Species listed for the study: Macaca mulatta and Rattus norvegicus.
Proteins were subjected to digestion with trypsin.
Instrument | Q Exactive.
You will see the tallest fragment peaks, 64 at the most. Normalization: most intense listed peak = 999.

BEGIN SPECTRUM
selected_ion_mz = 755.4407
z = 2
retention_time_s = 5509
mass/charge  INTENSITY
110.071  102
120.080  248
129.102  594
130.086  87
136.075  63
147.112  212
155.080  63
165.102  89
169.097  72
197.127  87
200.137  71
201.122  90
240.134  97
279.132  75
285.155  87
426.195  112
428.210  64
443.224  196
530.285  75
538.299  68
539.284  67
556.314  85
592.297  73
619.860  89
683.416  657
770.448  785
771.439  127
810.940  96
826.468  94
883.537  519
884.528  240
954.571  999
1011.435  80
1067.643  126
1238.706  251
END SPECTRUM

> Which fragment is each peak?
954.57,y9
770.45,y7
683.42,y6
129.10,y1-H2O
883.54,y8
1238.71,y12
147.11,y1
443.22,b5
1067.64,y10
426.20,b5-NH3
201.12,internal SI
619.86,y12++
197.13,internal PV
285.16,internal IGN
130.09,y1-NH3
556.31,b6
538.30,b6-H2O
539.28,b6-NH3

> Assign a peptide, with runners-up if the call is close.
ASIGNIALSPSPVRK, 0.99

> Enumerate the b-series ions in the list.
b5 and b6.

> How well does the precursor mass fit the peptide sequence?
The calculated m/z comes out at 755.4410, for an error of -0.4 ppm.

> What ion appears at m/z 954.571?
Ion y9 is the peak at m/z 954.571: the last 9 residues (ALSPSPVRK), charge 1+.